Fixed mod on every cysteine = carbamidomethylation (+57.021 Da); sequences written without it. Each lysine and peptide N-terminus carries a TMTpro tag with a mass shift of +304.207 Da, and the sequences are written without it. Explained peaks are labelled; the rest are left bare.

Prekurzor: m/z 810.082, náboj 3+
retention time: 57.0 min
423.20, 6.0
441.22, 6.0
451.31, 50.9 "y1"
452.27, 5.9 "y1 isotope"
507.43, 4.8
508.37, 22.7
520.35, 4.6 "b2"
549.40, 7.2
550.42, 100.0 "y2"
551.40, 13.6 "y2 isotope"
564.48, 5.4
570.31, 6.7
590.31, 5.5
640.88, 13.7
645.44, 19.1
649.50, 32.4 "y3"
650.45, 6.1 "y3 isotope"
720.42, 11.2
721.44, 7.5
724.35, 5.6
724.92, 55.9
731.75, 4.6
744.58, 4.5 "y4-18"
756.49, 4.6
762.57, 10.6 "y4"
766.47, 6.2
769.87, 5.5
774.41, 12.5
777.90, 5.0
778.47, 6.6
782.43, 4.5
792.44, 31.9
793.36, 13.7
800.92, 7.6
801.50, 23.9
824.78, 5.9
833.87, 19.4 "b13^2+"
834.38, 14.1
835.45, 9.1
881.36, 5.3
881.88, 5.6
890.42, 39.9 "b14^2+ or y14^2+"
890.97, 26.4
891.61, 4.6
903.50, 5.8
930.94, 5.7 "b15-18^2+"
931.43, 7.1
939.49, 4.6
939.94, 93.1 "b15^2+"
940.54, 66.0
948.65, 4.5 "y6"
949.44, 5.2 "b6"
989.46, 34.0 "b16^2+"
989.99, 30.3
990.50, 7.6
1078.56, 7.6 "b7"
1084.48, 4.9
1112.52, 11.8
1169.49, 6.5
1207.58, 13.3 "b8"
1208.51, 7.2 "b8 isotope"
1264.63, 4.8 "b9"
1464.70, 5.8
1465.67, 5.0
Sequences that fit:
#1 SQEGENEEGSEGELVVK, probability 0.99
Modifications: only the fixed ones; Formula: C89[13C]14H168N22[15N]4O40; Theoretical neutral mass: 2427.2262 Da; Explained intensity: 47%; Bond coverage: 10 of 16; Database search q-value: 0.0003; Taxon: Homo sapiens; Observed mass: 2427.224 Da; Residues the ladder does not order: S1-Q2, E3-N6, S10-E11, G12-E13

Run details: The sample was obtained from Homo sapiens. Chemical proteomic (activity-based protein profiling) study of bicyclopyrrolidine acrylamide stereoprobes to find proteins they engage stereoselectively in human cancer cells, leading to a TRMT112 ligand that acts only in the METTL5 complex. These runs are fractions of one TMT multiplex from protein-directed ABPP in Ramos cells pretreated with non-alkyne competitors or DMSO and then with stereomatched alkyne probes. Proteolysis: trypsin. Fragmentation was done with CID. Fragment m/z values are accurate only to about 0.5.